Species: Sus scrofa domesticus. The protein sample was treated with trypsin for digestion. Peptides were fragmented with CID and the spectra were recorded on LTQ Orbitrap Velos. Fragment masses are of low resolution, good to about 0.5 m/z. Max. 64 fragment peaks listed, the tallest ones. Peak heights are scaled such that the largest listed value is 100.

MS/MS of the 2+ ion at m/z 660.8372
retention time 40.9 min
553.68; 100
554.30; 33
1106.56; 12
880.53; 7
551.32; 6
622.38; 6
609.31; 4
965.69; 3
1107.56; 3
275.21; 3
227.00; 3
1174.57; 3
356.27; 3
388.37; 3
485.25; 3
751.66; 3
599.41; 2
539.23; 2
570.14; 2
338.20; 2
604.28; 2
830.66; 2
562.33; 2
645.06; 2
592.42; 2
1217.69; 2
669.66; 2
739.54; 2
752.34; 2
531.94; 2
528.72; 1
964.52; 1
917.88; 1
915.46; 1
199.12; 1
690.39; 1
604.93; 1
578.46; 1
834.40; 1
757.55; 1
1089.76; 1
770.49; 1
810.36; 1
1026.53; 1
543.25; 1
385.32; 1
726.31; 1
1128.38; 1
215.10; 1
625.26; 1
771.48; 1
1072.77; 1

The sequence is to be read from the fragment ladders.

The precursor ion at m/z 660.8372 carries charge 2+, so its neutral mass is 1319.660 Da.

The y ions, taken from the C-terminus, build up from water plus a proton (19.018):
y2 275.21: +256.19 = tentatively K/Q + K/Q
y3 388.37: +113.16 = L/I
y4 551.32: +162.95 = Y
y5 622.38: +71.06 = A
y7 880.53: +258.15 = tentatively E + E
y9 1106.56: +226.03 = maybe E + P, or L/I + L/I; order not shown
Beyond the last y ion, up to the whole peptide (MH+): 214.11 = maybe D + V, or L/I + T; order not shown

That gives <214.11><226.03><258.15>AYL<256.19>; these steps do not settle the rest. Any L could be I.

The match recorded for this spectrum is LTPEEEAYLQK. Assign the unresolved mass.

The gap of 214.11 is LT, calculated 214.132.
The gap of 226.03 is PE, calculated 226.095.
The gap of 258.15 is EE, calculated 258.085.
The gap of 256.19 is QK, calculated 256.154.
Whole peptide: calculated 1319.661 Da, measured 1319.660.

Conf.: near certain, 99%
Peak annotations: y2 at 275.21, y3 at 388.37, y4 at 551.32, y5 at 622.38, y7 at 880.53, y9 at 1106.56, y9++ at 553.68, b10 at 1174.57, y9 isotope at 1107.56